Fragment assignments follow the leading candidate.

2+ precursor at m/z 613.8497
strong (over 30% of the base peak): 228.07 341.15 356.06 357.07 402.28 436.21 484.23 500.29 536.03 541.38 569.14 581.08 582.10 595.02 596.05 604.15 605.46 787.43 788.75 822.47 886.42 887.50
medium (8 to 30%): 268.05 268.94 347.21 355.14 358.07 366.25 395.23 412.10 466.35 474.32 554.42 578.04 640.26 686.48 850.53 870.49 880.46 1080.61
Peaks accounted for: 347.21: y3+ +VTK, 484.23: y4+ +H, 541.38: y5+ +G, 640.26: y6+ +V, 787.43: y7+ +M[Oxidation], 886.42: y8+ +V, 500.29: y9++ +I, 536.03: y10++ +A, 228.07: b3+ +GVA, 341.15: b4+ +I, 686.48: b7+ +VM[Oxidation]V, 880.46: b9+ +GH, 1080.61: b11+ +VT, 887.50: y8+ isotope
ID: GVAIVM[Oxidation]VGHVTK
Certainty: 99%
Runners-up: n/a
Chemical formula: C54H95N15O15S
Mass error: -0.4 ppm
Bond coverage: 9 of 11
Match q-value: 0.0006
Observed mass: 1225.685 Da
Order not fixed by the main ion series: G1-V2, V10-T11

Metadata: Peptides were produced with trypsin as the protease. Acquired with CID fragmentation. Fragment masses are of low resolution, good to about 0.5 m/z.